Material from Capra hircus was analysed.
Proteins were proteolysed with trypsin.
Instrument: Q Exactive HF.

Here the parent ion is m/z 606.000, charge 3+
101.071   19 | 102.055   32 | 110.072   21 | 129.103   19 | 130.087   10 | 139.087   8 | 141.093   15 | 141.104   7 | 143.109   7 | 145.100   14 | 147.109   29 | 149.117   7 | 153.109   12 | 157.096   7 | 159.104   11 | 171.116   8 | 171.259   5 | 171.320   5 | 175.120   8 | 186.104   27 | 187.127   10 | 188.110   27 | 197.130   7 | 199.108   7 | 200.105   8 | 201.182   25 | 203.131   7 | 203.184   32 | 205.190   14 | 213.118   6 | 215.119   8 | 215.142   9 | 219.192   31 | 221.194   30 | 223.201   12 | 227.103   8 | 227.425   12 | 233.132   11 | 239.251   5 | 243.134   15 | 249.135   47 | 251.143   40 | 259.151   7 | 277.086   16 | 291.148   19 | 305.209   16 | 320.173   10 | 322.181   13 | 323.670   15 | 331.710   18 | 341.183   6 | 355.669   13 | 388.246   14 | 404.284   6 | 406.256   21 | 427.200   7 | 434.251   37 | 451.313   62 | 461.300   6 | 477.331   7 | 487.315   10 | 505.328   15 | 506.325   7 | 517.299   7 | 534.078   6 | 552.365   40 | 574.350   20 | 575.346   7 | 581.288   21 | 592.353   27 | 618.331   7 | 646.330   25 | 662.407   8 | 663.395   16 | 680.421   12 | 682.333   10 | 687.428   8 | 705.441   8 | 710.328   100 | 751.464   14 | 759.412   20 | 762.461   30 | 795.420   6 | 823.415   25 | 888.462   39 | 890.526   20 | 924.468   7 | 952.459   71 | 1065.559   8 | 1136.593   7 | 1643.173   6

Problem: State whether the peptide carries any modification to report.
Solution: Yes. To report: an iTRAQ 8-plex tag on the N-terminus, oxidation on M2 and an iTRAQ 8-plex tag on K10.

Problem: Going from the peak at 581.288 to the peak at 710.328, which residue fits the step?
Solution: The residue matching the gap of 129.040 is glutamate (E), residue mass 129.043.

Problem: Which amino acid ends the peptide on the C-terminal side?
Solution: Lysine (K).

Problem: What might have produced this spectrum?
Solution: (+304.21)-EM(+15.99)ELELAQTK(+304.21)
Confidence in the match: firm
Not ruled out: none close

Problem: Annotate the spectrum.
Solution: imm. Q 101.071, imm. E 102.055, tag ion 305.209, y3-H2O++ 331.710, a1 406.256, b1 434.251, y1 451.313, y2 552.365, b2 581.288, b3-CH4SO 646.330, y3-H2O 662.407, y3-NH3 663.395, y3 680.421, a3 682.333, b3 710.328, y4 751.464, b4-CH4SO 759.412, a4 795.420, b4 823.415, b5-CH4SO 888.462, a5 924.468, b5 952.459, b6 1065.559, b7 1136.593

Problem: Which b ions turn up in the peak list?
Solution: b1, b2, b3, b4, b5, b6 and b7.

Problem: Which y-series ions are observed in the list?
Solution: y1, y2, y3 and y4.